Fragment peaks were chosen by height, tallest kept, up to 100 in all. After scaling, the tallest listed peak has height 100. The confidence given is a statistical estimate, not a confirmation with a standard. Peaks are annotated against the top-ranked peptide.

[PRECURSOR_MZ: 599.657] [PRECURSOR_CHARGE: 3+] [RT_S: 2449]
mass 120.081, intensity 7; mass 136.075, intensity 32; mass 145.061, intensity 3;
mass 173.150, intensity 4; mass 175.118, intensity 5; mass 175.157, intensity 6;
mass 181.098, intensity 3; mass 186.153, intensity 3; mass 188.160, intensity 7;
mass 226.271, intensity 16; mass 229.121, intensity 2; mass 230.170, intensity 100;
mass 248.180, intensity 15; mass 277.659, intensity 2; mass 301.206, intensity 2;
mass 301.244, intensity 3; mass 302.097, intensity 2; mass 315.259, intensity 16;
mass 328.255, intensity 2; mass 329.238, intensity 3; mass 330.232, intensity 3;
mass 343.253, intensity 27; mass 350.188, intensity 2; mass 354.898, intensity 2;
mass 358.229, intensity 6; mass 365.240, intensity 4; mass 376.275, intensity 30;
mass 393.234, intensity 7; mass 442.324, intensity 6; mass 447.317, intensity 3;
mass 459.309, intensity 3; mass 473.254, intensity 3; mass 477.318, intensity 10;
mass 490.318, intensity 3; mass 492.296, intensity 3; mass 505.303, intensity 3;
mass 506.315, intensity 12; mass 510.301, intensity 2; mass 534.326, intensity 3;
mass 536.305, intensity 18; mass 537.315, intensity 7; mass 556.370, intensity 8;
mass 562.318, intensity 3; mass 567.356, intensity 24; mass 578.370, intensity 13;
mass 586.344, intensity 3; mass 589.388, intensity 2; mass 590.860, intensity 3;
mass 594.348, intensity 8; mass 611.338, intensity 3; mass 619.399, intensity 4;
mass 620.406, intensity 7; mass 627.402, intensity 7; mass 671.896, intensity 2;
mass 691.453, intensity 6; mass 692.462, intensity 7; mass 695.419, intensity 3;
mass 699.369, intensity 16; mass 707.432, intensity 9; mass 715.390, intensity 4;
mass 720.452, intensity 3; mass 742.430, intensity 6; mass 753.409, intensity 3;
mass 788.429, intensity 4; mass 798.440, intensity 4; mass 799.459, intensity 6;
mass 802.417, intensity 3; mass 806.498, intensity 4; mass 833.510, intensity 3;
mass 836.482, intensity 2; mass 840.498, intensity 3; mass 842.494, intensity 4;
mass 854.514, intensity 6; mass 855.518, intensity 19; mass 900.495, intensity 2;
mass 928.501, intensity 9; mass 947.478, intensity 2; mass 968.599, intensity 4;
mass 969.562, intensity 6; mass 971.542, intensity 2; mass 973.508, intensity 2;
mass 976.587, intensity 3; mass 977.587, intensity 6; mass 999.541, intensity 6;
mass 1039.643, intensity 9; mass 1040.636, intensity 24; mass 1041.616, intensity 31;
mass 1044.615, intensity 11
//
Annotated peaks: y1 +K(tmt) at 376.275, y2 +C(cam) at 536.305, y3 +Y at 699.369, y3^2+ at 350.188, y4 +V at 798.440, b1 +(tmt)-L at 343.253, b2 +V at 442.324, b3 +N at 556.370, b4 +A at 627.402, b5 +N(deam) at 742.430, b6 +G at 799.459, b7 +E at 928.501, b8 +A at 999.541, a1 at 315.259, a7 at 900.495, a8 at 971.542, int. N(deam)GE at 302.097, immonium Y at 136.075, intact tag at 230.170
Suggested sequence: (tmt)-LVNAN(deam)GEAVYC(cam)K(tmt) [very strong]
PTMs: a TMT 6/10/11-plex tag on the N-terminus, deamidation on N5, carbamidomethylation on C11 and a TMT 6/10/11-plex tag on K12
Elemental formula: C73[13C]8H131N17[15N]2O24S
Share of listed intensity explained: 42%
Bonds covered: 11 of 11
Precursor neutral mass: 1795.949 Da

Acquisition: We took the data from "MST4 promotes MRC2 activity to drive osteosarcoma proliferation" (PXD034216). Sample source (organism): Homo sapiens. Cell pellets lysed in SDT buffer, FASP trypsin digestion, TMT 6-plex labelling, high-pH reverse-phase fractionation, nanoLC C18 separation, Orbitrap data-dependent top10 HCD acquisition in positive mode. Proteins were subjected to digestion with trypsin. MS instrument: Orbitrap Fusion | fragmentation: HCD.